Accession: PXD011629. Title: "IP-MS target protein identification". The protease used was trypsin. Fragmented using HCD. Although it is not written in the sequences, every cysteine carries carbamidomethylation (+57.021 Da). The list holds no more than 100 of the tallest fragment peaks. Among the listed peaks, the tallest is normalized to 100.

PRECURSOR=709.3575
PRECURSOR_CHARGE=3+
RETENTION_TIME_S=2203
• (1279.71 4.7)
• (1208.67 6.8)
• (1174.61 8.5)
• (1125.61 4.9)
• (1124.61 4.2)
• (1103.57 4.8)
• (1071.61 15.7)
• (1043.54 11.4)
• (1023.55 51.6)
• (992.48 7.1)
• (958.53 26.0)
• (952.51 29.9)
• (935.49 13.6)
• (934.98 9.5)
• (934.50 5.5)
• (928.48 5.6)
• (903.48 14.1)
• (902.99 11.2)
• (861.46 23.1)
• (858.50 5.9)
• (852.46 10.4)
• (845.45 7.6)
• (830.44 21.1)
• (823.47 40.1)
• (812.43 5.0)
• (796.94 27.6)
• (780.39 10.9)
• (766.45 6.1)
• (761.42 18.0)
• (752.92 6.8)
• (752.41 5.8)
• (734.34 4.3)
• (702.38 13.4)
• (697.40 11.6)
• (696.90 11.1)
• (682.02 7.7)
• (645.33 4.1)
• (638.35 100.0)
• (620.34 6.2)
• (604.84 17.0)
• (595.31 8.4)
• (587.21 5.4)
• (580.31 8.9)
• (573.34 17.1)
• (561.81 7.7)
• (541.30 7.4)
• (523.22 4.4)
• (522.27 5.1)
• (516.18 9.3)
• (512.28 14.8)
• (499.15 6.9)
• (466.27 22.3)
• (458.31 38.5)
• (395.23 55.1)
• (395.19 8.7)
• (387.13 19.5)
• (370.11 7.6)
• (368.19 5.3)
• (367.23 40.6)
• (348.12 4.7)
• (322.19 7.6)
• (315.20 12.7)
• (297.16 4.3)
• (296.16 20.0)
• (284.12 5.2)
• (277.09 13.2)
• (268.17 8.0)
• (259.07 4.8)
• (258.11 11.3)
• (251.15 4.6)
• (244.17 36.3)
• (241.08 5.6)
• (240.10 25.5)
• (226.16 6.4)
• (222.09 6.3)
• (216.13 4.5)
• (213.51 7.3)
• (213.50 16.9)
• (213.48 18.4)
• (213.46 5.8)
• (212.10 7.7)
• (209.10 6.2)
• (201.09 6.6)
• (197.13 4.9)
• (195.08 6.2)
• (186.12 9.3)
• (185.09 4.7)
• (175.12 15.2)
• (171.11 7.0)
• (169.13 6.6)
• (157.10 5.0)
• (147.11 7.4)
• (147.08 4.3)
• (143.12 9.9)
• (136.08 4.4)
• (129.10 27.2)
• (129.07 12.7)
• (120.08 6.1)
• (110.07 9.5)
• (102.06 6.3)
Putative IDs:
* EQM(+15.99)EAEIAHLKQEN(+0.98)GILR | 99%
Molecular formula: C89H148N26O32S; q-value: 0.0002; Protein match: Kinectin (KTN1, Q86UP2); Measured neutral mass: 2125.051 Da; Residues whose order the peaks leave open: E1-Q2, G15-L17
Peak annotations: 458.31: y4 | 796.94: y14^2 | 958.53: y8 | 240.10: b2-H2O | 861.46: y15^2 | 830.44: y7 | 387.13: b3-H2O | 761.42: y13^2 | 573.34: y5 | 604.84: y10^2 | 1071.61: y9 | 175.12: y1 | 903.48: y16-CH4SO^2 iso1 | 935.49: y16^2 iso1 | 702.38: y6 | 697.40: y12^2 iso1 | 258.11: b2 | 902.99: y16-CH4SO^2 | 696.90: y12^2 | 852.46: y15-H2O^2 | 110.07: Imm-H | 934.98: y16^2 | 516.18: b4-H2O | 322.19: int IAH | 1208.67: y10 | 752.92: y13-H2O^2 iso1 | 102.06: a1 | 752.41: y13-H2O^2 | 241.08: b2-NH3 | 587.21: b5-H2O | 812.43: y7-H2O | 1279.71: y11 | 348.12: int M(+15.99)EA